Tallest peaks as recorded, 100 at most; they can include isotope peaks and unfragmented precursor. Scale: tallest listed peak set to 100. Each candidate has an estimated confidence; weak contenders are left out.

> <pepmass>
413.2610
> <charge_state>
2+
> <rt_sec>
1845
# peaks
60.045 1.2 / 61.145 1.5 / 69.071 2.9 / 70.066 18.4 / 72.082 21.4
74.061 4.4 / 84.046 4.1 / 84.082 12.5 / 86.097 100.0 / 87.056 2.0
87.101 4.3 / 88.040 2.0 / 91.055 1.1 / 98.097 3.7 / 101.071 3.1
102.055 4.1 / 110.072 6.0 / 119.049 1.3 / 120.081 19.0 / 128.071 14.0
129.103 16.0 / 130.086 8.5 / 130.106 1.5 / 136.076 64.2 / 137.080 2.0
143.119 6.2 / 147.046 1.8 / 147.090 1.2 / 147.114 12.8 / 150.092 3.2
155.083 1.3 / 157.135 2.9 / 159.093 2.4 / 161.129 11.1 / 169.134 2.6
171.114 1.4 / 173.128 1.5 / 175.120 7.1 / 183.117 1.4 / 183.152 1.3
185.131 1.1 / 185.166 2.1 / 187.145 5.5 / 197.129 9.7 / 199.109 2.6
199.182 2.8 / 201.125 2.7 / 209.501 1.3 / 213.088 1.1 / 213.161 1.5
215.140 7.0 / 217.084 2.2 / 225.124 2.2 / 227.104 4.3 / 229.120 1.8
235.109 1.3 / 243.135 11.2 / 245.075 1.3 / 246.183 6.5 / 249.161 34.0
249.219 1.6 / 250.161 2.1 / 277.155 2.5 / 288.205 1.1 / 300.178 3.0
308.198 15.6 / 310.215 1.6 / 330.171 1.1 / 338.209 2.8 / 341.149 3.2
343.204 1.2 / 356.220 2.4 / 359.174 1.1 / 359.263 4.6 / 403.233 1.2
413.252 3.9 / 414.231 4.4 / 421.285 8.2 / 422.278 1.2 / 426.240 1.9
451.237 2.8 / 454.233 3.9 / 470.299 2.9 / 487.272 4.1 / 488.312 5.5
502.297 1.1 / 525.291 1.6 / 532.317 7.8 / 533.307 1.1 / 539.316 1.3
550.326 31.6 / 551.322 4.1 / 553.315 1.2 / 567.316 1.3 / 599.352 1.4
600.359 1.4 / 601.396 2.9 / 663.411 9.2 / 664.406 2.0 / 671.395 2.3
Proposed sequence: [Gln->pyro-Glu]-QILEVLK [about even, 45%] / [Gln->pyro-Glu]-QLIEVLK [about even, 45%]
The I/L forms fit the peaks equally well.
Interpreted peaks for the first candidate:
72.082 → imm V
84.046 → a1
84.082 → imm K-17
86.097 → imm L/I
87.101 → imm L/I isotope
101.071 → imm Q
102.055 → imm E
129.103 → y1-18
130.086 → y1-17
130.106 → y1-18 isotope
147.114 → y1
197.129 → a2
225.124 → b2
310.215 → a3
338.209 → b3
356.220 → int ILE
359.263 → y3
470.299 → y4-18
488.312 → y4
601.396 → y5

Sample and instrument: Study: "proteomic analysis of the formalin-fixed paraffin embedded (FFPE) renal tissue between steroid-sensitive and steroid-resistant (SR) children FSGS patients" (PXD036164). Taxonomy: Homo sapiens. Pediatric focal segmental glomerulosclerosis patients were compared by steroid response to find proteins and pathways linked to steroid resistance. Formalin-fixed paraffin-embedded renal biopsies from steroid-sensitive and steroid-resistant patients were profiled by label-free LC-MS/MS proteomics. Conditions of this sample: material: kidney biopsy, formalin-fixed paraffin-embedded; clinical group: focal segmental glomerulosclerosis (children). Digested with trypsin. Recorded with HCD fragmentation (instrument: Q Exactive HF).